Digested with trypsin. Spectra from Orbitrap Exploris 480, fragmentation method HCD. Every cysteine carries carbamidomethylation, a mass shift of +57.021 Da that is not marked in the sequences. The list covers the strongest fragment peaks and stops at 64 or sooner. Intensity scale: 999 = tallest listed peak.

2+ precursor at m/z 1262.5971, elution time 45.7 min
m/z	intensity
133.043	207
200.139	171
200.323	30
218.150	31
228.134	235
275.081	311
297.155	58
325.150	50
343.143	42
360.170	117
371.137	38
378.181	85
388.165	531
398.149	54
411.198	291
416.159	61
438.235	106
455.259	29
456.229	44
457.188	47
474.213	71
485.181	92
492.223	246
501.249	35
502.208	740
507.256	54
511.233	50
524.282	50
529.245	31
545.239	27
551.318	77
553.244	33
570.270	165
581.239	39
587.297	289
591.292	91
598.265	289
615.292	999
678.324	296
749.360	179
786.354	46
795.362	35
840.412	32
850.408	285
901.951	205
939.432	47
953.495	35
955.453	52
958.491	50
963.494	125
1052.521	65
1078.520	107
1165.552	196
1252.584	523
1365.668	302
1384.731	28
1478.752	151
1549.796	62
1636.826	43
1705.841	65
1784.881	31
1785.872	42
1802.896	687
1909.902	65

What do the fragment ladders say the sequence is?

Precursor record: m/z 1262.5971 | charge 2+ | neutral mass 2523.180 Da.

The y series goes from the C-terminus, and its starting value is water plus a proton (19.018):
y2 218.150: +199.132 = tentatively A + K, order unknown
y3 378.181: +160.031 = C(+57.02)
y4 492.223: +114.042 = N
y5 591.292: +99.069 = V
y6 678.324: +87.032 = S
y7 749.360: +71.036 = A
y8 850.408: +101.048 = T
y9 963.494: +113.086 = L/I
y10 1078.520: +115.026 = D
y11 1165.552: +87.032 = S
y12 1252.584: +87.032 = S
y13 1365.668: +113.084 = L/I
y14 1478.752: +113.084 = L/I
y15 1549.796: +71.044 = A
y16 1636.826: +87.030 = S
y 1909.902: +273.076 = a gap that this step does not resolve
Between the last y ion and the whole peptide (MH+): 614.28 = a gap that this step does not resolve

Stepping through the b ions from the N-terminus, beginning from a proton (1.007):
b2 228.134: +227.127 = tentatively A + R, or L/I + N, or Q + V, order unknown
b3 388.165: +160.031 = C(+57.02)
b4 502.208: +114.043 = N
b5 615.292: +113.084 = L/I

Together the steps give [227.127]CNL[273.076]SALLSSDLTASVNC[199.132], with each open stretch written as its mass. L is written for L/I.

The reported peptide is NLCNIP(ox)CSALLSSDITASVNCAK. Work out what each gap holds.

227.127: NL, 227.127 by calculation
273.076: P(ox)C(cam), 273.078 by calculation
199.132: AK, 199.132 by calculation
Total: 2523.177 Da calculated, 2523.180 Da from the precursor.

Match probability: 90%
Ion assignments:
m/z 218.150: y2
m/z 378.181: y3
m/z 492.223: y4
m/z 591.292: y5
m/z 678.324: y6
m/z 749.360: y7
m/z 850.408: y8
m/z 963.494: y9
m/z 1078.520: y10
m/z 1165.552: y11
m/z 1252.584: y12
m/z 1365.668: y13
m/z 1478.752: y14
m/z 1549.796: y15
m/z 1636.826: y16
m/z 1909.902: y18
m/z 955.453: y18++
m/z 228.134: b2
m/z 388.165: b3
m/z 502.208: b4
m/z 615.292: b5
m/z 474.213: y4-H2O
m/z 371.137: b3-NH3
m/z 485.181: b4-NH3
m/z 598.265: b5-NH3
m/z 200.139: a2
m/z 360.170: a3
m/z 587.297: a5
m/z 275.081: int CN
m/z 501.249: int LCNI
m/z 545.239: int P(ox)CSAL
m/z 133.043: C(cam) immonium